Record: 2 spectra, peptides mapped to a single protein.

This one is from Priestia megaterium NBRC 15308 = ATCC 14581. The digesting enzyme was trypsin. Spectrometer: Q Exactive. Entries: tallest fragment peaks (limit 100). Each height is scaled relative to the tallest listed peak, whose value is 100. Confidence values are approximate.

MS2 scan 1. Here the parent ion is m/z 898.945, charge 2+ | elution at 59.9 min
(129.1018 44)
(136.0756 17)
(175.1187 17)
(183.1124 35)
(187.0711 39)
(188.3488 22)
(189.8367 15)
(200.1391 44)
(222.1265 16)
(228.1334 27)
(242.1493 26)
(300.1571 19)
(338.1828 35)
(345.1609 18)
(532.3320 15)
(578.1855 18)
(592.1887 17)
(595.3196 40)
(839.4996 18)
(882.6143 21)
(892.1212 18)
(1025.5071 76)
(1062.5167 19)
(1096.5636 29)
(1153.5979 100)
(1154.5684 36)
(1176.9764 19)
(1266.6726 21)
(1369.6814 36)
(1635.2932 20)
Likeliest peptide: GELQCIGATTLDEYRK - 99%
Fragment matches: 595.32 (y4), 1096.56 (y9), 1153.60 (y10), 1266.67 (y11), 1369.68 (y12), 187.07 (b2), 300.16 (b3), 129.10 (y1-18), 242.15 (int(LQ)), 345.16 (int(LQC)), 136.08 (imm(Y))

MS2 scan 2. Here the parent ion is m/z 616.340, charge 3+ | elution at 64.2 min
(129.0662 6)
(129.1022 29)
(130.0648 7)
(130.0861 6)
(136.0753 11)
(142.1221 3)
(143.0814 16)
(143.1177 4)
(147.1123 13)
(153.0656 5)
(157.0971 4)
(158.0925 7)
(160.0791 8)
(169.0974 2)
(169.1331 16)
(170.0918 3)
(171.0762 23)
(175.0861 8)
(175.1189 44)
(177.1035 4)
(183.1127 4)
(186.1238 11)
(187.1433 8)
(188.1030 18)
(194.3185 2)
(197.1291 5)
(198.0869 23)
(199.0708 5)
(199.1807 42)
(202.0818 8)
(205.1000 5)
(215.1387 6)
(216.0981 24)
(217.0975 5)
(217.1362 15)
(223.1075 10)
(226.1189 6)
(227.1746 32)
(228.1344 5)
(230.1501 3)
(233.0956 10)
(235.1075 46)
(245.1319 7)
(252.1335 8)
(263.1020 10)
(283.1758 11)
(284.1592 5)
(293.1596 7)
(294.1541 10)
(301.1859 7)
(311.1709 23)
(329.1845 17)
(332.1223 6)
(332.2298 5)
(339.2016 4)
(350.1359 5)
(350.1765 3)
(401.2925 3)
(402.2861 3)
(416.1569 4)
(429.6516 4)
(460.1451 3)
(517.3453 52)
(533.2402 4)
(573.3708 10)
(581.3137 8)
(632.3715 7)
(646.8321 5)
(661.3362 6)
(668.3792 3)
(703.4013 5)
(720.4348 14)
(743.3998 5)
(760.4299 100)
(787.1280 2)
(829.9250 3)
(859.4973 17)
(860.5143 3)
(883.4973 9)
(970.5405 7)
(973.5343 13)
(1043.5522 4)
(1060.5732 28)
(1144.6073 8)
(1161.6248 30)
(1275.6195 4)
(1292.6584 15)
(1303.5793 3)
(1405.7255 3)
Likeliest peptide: NTILIMTSNVGADTLKR - 99%
Fragment matches: 175.12 (y1), 517.35 (y4), 632.37 (y5), 703.40 (y6), 760.43 (y7), 859.50 (y8), 973.53 (y9), 1060.57 (y10), 1161.62 (y11), 581.31 (y11^2+), 1292.66 (y12), 646.83 (y12^2+), 216.10 (b2), 329.18 (b3), 1144.61 (b11), 158.09 (y1-17), 743.40 (y7-17), 1043.55 (y10-17), 1275.62 (y12-17), 198.09 (b2-18), 199.07 (b2-17), 311.17 (b3-18), 668.38 (b6-18), 188.10 (a2), 301.19 (a3), 129.07 (int(GA)), 129.10 (int(VG-28)), 157.10 (int(VG)), 187.14 (int(TI-28)), 197.13 (int(TI-18)), 199.18 (int(IL-28)), 202.08 (int(SN)), 205.10 (int(MT-28)), 215.14 (int(TI)), 217.14 (int(IM-28)), 227.17 (int(IL)), 228.13 (int(VGA)), 233.10 (int(MT)), 245.13 (int(IM))

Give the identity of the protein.
Negative regulator of genetic competence ClpC/MecB (clpC, A0A0B6AUG9).

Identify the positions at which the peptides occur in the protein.
GELQCIGATTLDEYRK (308-323), NTILIMTSNVGADTLKR (652-668).

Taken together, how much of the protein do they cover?
33 out of 813 residues (4%).